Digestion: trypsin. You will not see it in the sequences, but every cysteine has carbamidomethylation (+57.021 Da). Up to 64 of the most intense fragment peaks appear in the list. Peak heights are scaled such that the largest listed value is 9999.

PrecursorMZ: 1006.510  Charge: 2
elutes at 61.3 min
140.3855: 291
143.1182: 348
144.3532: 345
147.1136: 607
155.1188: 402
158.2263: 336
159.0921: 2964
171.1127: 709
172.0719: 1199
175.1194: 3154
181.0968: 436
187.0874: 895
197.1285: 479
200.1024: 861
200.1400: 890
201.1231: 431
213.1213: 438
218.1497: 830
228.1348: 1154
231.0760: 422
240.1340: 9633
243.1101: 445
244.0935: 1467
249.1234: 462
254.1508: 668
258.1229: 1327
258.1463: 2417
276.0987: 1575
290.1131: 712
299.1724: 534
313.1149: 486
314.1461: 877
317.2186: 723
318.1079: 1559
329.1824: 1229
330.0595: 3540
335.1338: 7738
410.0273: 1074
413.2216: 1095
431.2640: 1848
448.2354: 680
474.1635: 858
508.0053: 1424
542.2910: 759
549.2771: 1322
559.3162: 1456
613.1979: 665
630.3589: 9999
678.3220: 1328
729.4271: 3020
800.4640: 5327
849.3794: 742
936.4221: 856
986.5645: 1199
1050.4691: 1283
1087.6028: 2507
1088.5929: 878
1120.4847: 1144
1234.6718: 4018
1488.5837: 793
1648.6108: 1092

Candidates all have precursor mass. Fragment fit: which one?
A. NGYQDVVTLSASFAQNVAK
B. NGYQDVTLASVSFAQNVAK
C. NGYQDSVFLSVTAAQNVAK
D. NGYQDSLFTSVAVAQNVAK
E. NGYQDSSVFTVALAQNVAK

(D)
Count of matched b and y ions: 8 for A, 9 for B, 8 for C, 13 for D and 8 for E.

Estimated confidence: 0.99
Fragment matches: y(1) 147.1136, y(2) 218.1497, y(3) 317.2186, y(4) 431.2640, y(5) 559.3162, y(6) 630.3589, y(7) 729.4271, y(8) 800.4640, y(10) 986.5645, y(11) 1087.6028, y(12) 1234.6718, b(2) 172.0719, b(3) 335.1338, y(2)-H2O 200.1400, y(2)-NH3 201.1231, y(5)-NH3 542.2910, b(3)-NH3 318.1079, int(VA-CO) 143.1182, int(VA) 171.1127, int(AQ) 200.1024, int(SVA-H2O) 240.1340, int(QN) 243.1101, int(QD) 244.0935, int(FT) 249.1234, int(SVA) 258.1463, int(VAQ) 299.1724, int(AQN) 314.1461